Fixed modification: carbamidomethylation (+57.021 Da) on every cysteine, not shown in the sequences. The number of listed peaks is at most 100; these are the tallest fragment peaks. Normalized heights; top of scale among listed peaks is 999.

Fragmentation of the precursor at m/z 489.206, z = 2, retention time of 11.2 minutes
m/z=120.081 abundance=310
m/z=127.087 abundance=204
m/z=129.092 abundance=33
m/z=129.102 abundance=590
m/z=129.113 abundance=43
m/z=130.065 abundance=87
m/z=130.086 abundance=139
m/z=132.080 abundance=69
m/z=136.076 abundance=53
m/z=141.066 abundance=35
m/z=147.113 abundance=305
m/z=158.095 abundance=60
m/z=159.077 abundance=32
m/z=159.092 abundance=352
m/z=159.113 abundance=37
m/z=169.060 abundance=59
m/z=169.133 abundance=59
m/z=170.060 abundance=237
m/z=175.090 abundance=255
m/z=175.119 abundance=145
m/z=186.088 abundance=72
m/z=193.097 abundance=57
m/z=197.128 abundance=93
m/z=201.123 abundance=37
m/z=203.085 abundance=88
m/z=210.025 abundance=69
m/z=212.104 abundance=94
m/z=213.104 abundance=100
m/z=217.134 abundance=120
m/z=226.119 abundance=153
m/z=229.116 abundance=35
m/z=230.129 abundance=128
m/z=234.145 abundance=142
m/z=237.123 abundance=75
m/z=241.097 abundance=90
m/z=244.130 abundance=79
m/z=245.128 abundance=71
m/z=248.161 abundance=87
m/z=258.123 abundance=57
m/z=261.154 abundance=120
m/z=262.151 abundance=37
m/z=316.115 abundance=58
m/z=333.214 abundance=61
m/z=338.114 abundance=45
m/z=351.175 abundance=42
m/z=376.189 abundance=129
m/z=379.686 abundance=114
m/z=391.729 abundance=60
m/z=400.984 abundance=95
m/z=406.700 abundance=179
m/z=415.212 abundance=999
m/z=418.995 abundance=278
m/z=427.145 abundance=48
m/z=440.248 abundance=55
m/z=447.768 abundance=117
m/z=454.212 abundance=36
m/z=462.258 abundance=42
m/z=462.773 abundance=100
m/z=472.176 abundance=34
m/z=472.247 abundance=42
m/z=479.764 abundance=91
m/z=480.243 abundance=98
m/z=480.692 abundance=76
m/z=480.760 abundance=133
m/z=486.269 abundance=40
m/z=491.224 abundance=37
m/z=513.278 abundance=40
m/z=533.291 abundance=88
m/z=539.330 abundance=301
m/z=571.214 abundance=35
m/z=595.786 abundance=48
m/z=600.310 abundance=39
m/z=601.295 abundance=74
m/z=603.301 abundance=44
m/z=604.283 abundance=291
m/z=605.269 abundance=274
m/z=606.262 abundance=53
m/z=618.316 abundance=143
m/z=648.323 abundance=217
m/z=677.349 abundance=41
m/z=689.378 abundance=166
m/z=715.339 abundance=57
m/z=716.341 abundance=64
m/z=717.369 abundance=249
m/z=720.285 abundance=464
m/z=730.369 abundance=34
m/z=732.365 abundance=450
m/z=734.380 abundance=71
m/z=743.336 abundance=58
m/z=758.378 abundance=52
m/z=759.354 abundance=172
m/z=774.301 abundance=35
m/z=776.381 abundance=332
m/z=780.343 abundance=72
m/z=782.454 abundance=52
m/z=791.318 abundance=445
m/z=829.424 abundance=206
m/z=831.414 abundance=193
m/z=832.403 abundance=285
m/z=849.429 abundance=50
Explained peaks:
ion	m/z
y1	175.12
y2	262.15
y3	376.19
y4	491.22
y5	605.27
y6	720.29
y7	791.32
b2	258.12
y1-17	158.10
y2-17	245.13
y7-17	774.30
a2	230.13
precursor-17^2+	480.69
Imm-R	129.11
Imm-W	159.09
Top candidate: WADNDNSR
ID confidence: almost certain, 99%
Modified residues: none
Formula: C39H56N14O16
Matched intensity: 18%
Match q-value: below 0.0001
Probable second peptide in the scan: AMQDAEVSK, 2+, precursor 489.73. Ions: y1 147.11, b2 203.09, y2 234.15, y3 333.21, y4 462.26, y5 533.29, y6 648.32, y7 776.38

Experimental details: The biological source of the sample is Mus musculus. The protease used was trypsin. Tandem mass spectra were obtained on Orbitrap Fusion Lumos by means of HCD fragmentation.